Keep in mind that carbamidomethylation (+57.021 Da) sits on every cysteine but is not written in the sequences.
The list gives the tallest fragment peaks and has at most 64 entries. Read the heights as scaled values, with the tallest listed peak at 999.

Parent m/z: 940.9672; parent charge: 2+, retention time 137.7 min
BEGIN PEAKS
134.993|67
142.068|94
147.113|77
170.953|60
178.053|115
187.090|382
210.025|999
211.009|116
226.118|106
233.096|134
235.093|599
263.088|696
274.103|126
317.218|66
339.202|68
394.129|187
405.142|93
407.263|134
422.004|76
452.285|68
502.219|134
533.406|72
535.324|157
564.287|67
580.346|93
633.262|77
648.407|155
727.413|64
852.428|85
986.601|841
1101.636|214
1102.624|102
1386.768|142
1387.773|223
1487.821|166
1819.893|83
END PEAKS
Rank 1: MMMTGDLDPQLLQFIK [0.99]
Modified residues: none | Theoretical neutral mass: 1879.9246 Da | Mass error: -2.5 ppm | Explained intensity: 63% | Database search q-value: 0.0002 | Neutral mass: 1879.920 Da | Order taken from the database: G5-L7, P9-L11, F14-I15
Fragment assignments:
  986.601 y8
  263.088 b2
  235.093 a2
  1387.773 y12 M+1
  1101.636 y9
  394.129 b3
  1487.821 y13
  535.324 y4
  648.407 y5
  1386.768 y12
  407.263 y3
  233.096 internal MT
  274.103 internal TGD
  226.118 internal PQ
  580.346 internal PQLLQ
  405.142 internal MTGD
  147.113 y1
  452.285 internal PQLL
  339.202 internal PQL
  727.413 internal PQLLQF

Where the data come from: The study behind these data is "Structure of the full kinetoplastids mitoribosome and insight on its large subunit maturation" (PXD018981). The study's record names Leishmania tarentolae and Trypanosoma cruzi cruzi. Proteins were proteolysed with trypsin. Note that the instrument was Q Exactive.